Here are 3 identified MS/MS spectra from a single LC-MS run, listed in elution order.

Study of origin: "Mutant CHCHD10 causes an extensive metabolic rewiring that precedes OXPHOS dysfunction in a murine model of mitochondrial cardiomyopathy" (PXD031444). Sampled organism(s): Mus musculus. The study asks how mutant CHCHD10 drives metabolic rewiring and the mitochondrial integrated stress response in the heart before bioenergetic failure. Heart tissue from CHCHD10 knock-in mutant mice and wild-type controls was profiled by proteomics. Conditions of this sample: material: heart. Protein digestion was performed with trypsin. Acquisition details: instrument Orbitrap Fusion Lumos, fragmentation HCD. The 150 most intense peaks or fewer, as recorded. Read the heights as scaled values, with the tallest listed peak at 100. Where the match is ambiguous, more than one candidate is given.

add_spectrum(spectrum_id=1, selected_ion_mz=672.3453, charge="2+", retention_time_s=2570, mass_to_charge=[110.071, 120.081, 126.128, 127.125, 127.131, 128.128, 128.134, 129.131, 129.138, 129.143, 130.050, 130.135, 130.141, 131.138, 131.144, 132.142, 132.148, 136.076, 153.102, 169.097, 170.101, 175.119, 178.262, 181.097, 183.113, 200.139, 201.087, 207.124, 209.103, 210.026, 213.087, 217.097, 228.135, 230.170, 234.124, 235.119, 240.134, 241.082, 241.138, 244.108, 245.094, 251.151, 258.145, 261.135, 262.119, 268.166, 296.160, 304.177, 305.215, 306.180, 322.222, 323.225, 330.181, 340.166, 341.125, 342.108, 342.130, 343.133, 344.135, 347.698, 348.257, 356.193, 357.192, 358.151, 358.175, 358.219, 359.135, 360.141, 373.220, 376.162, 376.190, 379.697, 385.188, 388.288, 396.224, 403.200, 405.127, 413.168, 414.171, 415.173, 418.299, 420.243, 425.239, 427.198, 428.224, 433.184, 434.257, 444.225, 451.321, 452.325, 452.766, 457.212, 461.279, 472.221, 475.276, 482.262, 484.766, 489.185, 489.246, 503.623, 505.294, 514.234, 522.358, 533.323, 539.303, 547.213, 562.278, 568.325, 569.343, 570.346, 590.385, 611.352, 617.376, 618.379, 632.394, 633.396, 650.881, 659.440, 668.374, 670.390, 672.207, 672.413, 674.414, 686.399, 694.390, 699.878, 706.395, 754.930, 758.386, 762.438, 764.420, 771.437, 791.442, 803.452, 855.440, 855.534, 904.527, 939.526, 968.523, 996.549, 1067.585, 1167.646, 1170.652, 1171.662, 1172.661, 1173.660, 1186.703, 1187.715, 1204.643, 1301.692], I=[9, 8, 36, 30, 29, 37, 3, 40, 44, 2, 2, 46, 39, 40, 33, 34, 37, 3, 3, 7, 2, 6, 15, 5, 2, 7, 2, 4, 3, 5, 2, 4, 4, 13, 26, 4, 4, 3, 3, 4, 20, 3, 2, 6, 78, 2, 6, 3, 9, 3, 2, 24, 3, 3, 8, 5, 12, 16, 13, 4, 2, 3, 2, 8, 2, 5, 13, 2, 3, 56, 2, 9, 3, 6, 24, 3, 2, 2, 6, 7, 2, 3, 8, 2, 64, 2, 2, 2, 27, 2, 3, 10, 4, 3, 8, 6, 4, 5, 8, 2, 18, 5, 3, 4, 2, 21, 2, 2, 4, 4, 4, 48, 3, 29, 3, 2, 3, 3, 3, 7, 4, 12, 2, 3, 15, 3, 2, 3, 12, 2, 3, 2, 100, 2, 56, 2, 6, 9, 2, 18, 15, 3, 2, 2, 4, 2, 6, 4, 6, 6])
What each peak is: 451.321 y1 +K[TMTpro]; 611.352 y2 +C[Carbamidomethyl]; 758.386 y3 +M[Oxidation]; 855.440 y4 +P; 428.224 y4^2; 968.523 y5 +L; 484.766 y5^2; 262.119 b2 +NF; 376.162 b3 +N; 489.246 b4 +L; 694.390 y3-CH4SO; 791.442 y4-CH4SO; 396.224 y4-CH4SO^2; 904.527 y5-CH4SO; 452.766 y5-CH4SO^2; 244.108 b2-H2O; 245.094 b2-NH3; 358.151 b3-H2O; 359.135 b3-NH3; 472.221 b4-NH3; 234.124 a2; 200.139 internal NL-CO; 228.135 internal NL; 405.127 internal PM[Oxidation]C[Carbamidomethyl]; 120.081 immonium F; 305.215 intact tag; 126.128 reporter; 127.125 reporter; 127.131 reporter; 128.128 reporter; 128.134 reporter; 129.131 reporter; 129.138 reporter; 129.143 reporter; 130.135 reporter; 130.141 reporter; 131.138 reporter; 131.144 reporter; 132.142 reporter; 132.148 reporter; 360.141 b3-NH3 isotope; 452.325 y1 isotope
Best candidate: NFNLPM[Oxidation]C[Carbamidomethyl]K[TMTpro]
Reliability: near certain
Monoisotopic mass: 1342.6698 Da | Intensity explained: 65% | Measured neutral mass: 1342.676 Da

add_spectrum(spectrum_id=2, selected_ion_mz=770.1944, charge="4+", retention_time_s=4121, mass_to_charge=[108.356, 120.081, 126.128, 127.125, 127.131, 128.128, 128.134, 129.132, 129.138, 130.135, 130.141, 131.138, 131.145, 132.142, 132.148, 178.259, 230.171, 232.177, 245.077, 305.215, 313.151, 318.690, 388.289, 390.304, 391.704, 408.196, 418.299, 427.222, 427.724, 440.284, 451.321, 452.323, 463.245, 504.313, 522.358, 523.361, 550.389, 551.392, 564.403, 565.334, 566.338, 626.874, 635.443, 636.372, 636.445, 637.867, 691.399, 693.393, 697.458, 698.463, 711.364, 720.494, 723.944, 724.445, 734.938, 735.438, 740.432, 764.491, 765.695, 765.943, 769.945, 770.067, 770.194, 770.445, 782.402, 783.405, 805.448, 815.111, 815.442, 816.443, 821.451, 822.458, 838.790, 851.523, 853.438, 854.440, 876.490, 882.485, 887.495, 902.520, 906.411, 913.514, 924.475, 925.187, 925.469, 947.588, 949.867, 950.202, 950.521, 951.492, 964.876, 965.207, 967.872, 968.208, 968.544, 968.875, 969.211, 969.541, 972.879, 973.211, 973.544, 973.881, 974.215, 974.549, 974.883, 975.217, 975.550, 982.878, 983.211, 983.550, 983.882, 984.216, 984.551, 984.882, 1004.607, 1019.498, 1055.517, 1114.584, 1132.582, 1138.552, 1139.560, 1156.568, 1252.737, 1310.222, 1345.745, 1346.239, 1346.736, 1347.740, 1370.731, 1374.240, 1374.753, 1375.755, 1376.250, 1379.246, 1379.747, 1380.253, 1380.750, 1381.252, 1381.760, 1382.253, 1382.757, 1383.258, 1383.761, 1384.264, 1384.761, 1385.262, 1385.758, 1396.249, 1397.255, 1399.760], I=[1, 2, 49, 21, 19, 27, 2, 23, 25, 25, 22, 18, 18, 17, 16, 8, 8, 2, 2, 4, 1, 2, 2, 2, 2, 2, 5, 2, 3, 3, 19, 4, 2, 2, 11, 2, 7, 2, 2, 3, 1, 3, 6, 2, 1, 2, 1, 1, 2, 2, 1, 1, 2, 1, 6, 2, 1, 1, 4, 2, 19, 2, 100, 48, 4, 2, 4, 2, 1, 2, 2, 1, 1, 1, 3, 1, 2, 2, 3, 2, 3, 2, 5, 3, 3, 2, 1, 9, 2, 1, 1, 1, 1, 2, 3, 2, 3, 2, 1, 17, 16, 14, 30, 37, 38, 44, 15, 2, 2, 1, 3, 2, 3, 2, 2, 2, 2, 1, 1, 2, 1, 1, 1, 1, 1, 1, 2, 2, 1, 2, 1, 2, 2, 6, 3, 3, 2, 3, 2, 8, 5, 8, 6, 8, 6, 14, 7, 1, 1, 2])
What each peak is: 451.321 y1 +K[TMTpro]; 564.403 y2 +L; 635.443 y3 +A; 764.491 y4 +E; 851.523 y5 +S; 723.944 y7^2 +K[TMTpro]Y; 913.514 y10^2 +ELD[Cation:Na]; 1114.584 y14^2; 887.495 y15^3 +K[TMTpro]; 418.299 b1 +[TMTpro]-L; 1252.737 b6; 626.874 b6^2; 691.399 b7^2 +E; 816.443 b9^2 +LD[Cation:Na]; 815.111 b13^3; 838.790 b14^3 +A; 876.490 b15^3 +L; 390.304 a1; 765.695 p-H2O^4; 765.943 p-NH3^4; 770.194 p^4; 305.215 intact tag; 126.128 reporter; 127.125 reporter; 127.131 reporter; 128.128 reporter; 128.134 reporter; 129.132 reporter; 129.138 reporter; 130.135 reporter; 130.141 reporter; 131.138 reporter; 131.145 reporter; 132.142 reporter; 132.148 reporter; 452.323 y1 isotope; 636.445 y3 isotope; 724.445 y7^2 isotope; 770.445 p^4 isotope; 815.442 b13^3 isotope
Best candidate: [TMTpro]-LK[TMTpro]GTEDELDK[TMTpro]YSEALK[TMTpro] + a sodium ion in place of a proton (+21.982 Da) (site open)
Reliability: very likely
Measured neutral mass: 3076.748 Da

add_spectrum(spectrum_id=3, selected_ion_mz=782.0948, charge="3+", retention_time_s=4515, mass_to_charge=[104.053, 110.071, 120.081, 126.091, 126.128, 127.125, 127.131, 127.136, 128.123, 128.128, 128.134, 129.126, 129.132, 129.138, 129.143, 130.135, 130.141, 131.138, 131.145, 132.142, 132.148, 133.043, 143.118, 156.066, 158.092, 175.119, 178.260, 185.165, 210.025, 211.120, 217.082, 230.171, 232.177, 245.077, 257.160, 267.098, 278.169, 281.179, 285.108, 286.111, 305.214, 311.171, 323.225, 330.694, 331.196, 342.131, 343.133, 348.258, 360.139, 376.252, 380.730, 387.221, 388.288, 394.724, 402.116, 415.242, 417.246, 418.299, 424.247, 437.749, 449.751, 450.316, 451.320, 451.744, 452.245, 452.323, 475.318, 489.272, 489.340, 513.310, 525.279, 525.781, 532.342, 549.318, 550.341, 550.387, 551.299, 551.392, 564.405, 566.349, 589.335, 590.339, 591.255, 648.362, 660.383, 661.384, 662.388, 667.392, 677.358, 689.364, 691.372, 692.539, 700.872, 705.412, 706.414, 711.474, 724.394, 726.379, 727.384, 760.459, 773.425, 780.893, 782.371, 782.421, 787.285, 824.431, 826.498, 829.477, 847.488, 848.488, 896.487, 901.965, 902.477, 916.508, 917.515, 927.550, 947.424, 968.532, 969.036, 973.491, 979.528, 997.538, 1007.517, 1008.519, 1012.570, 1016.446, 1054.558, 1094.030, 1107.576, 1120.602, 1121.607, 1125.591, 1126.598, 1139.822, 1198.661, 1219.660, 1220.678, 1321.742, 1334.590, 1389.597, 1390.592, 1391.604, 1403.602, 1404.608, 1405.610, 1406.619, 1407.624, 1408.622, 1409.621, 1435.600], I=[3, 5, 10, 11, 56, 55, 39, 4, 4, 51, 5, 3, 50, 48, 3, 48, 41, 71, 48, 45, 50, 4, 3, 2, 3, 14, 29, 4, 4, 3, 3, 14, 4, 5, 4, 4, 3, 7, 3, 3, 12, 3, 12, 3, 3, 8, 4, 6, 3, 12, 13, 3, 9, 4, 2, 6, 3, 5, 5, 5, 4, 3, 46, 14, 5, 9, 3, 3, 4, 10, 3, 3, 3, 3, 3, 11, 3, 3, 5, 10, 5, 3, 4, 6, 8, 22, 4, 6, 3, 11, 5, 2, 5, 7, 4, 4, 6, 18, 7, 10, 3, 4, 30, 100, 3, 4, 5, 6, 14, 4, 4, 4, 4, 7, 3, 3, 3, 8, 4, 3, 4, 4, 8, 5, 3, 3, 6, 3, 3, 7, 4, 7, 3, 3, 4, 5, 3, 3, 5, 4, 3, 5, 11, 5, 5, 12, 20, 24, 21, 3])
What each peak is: 451.320 y1 +K[TMTpro]; 566.349 y2 +D; 726.379 y3 +C[Carbamidomethyl]; 896.487 y4 +K[Acetyl]; 997.538 y5 +T; 1054.558 y6 +G; 1125.591 y7 +A; 418.299 b1 +[TMTpro]-L; 475.318 b2 +G; 532.342 b3 +G; 661.384 b4 +E; 760.459 b5 +V; 847.488 b6 +S; 1007.517 b7 +C[Carbamidomethyl]; 1120.602 b8 +L; 1219.660 b9 +V; 549.318 y2-NH3; 979.528 y5-H2O; 1107.576 y7-H2O; 829.477 b6-H2O; 126.091 immonium K(ac)-NH3; 133.043 immonium C(cam); 143.118 immonium K(ac); 305.214 intact tag; 126.128 reporter; 127.125 reporter; 127.131 reporter; 127.136 reporter; 128.123 reporter; 128.128 reporter; 128.134 reporter; 129.126 reporter; 129.132 reporter; 129.138 reporter; 129.143 reporter; 130.135 reporter; 130.141 reporter; 131.138 reporter; 131.145 reporter; 132.142 reporter; 132.148 reporter; 452.323 y1 isotope; 662.388 b4 isotope; 727.384 y3 isotope; 848.488 b6 isotope; 1008.519 b7 isotope; 1121.607 b8 isotope; 1126.598 y7 isotope
Best candidate: [TMTpro]-LGGEVSC[Carbamidomethyl]LVAGTK[Acetyl]C[Carbamidomethyl]DK[TMTpro]
Reliability: very likely
Monoisotopic mass: 2343.2423 Da | Intensity explained: 55% | Measured neutral mass: 2343.263 Da